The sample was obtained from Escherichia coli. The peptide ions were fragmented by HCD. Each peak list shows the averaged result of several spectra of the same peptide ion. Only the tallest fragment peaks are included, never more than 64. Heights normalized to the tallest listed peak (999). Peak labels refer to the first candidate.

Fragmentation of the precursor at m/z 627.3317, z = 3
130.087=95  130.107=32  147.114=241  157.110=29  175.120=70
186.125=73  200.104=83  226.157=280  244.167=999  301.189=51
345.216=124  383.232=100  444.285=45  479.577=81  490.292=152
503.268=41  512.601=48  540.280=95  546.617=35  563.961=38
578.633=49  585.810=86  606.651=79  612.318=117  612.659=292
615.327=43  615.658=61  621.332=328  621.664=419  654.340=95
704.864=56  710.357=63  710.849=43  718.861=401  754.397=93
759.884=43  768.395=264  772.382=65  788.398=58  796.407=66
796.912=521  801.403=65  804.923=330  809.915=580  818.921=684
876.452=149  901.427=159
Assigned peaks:
130.087: y1-NH3
147.114: y1
226.157: y2-H2O
244.167: y2
345.216: y3
444.285: y4
490.292: y8++
585.810: b9++
621.332: precursor-H2O+++
621.664: precursor-NH3+++
654.340: b10++
718.861: b11++
759.884: b12-NH3++
768.395: b12++
772.382: b6
809.915: b13-H2O++
818.921: b13++
901.427: b7
Proposed peptide: RMQLNEELRHEVTPK - near certain
Modified residues: none; Calculated mass: 1878.9734 Da; Explained intensity: 64%; Bonds covered: 8 of 14; Protein: ATP-dependent protease ATPase subunit HslU (hslU, P0A6H5); Residues: 37-51; Stretches of unproven order: R1-E6, L8-R9